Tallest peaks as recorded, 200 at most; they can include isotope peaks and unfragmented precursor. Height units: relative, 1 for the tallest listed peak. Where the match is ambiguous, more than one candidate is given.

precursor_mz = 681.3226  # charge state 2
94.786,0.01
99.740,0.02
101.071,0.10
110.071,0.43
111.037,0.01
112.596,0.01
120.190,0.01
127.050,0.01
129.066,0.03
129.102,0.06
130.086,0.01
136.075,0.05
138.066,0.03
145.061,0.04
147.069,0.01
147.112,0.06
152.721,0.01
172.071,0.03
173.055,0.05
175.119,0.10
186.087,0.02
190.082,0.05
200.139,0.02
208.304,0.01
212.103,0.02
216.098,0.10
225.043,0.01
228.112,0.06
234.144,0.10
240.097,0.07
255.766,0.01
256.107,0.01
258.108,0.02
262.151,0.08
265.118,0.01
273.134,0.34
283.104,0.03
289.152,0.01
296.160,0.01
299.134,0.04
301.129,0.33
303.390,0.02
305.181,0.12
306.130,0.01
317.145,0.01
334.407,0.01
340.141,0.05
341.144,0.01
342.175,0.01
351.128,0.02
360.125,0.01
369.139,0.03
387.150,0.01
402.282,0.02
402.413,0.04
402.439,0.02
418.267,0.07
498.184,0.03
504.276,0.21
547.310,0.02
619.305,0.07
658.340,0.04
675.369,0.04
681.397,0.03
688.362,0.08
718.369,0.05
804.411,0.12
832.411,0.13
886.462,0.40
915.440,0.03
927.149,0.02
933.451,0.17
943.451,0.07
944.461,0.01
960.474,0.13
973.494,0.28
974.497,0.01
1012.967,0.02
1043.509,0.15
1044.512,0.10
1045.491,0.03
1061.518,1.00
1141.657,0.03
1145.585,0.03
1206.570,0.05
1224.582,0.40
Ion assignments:
  101.071 imm. Q
  110.071 imm. H
  136.075 imm. Y
  175.119 y1+
  265.118 internal YT
  273.134 a2+
  301.129 b2+
  342.175 internal QNV
  504.276 y4+
  619.305 y5+
  718.369 y6+
  832.411 y7+
  943.451 y8-NH3+
  944.461 y8-NH3+ 13C
  960.474 y8+
  1043.509 y9-H2O+
  1044.512 y9-H2O+ 13C
  1061.518 y9+
  1206.570 y10-H2O+
  1224.582 y10+
Plausible peptides:
1) HYTQNVDSLER - very strong, 99%
Modified residues: none
Chemical formula: C57H88N18O21
Calculated monoisotopic mass: 1360.6371 Da
Mass error: -4.8 ppm
Intensity explained: 56%
Cleavages seen: 8 of 10
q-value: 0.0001
Precursor neutral mass: 1360.631 Da
Order not shown by the fragments: S8-E10
Looks chimeric with: DGQQEEQELASK/2 at m/z 681.31, with y1+ 147.112, b2+ 173.055, y2+ 234.144, y3+ 305.181, y4+ 418.267, y5+ 547.310, y6+ 675.369, y7+ 804.411, y8+ 933.451

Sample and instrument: Sample organism: Schistosoma mansoni. Experimental condition: material: esophageal fragment of adult worm; time: adult, 45 days after mouse infection. Protease for the digest: trypsin. Mass spectrometer used: Q Exactive HF.